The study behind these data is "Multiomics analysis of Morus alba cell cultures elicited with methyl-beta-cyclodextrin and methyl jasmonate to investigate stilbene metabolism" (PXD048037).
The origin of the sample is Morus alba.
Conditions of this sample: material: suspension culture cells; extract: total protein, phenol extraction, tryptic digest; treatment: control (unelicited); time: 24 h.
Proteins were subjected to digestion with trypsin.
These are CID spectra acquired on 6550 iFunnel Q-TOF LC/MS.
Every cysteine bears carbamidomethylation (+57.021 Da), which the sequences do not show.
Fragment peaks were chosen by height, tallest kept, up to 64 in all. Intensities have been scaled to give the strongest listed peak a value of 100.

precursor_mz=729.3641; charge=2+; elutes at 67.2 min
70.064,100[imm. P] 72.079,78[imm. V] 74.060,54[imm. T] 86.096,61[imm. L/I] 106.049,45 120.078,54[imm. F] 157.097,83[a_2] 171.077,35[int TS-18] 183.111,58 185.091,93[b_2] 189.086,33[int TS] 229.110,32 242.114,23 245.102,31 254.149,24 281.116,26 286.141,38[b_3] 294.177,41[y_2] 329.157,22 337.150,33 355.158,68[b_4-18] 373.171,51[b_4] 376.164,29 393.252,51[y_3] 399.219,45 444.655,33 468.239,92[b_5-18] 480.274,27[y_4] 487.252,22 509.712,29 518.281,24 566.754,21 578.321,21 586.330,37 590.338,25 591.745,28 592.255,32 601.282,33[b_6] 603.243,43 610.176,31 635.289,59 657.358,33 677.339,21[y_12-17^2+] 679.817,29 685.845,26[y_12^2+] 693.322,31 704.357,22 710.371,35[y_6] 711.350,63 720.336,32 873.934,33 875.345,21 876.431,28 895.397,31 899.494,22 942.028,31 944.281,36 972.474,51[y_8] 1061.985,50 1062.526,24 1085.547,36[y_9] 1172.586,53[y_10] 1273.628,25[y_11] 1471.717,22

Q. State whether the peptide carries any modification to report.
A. None.

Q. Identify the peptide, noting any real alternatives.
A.
- SPTSLDFETSVFK (almost certain)

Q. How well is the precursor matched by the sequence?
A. We calculate m/z 729.3616, so the error is +3.5 ppm.

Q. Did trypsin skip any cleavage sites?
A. No, none.

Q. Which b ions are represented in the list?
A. b2, b3, b4 and b6.

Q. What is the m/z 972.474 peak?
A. For m/z 972.474, the assignment is y_8: the last 8 residues (DFETSVFK), charge 1+.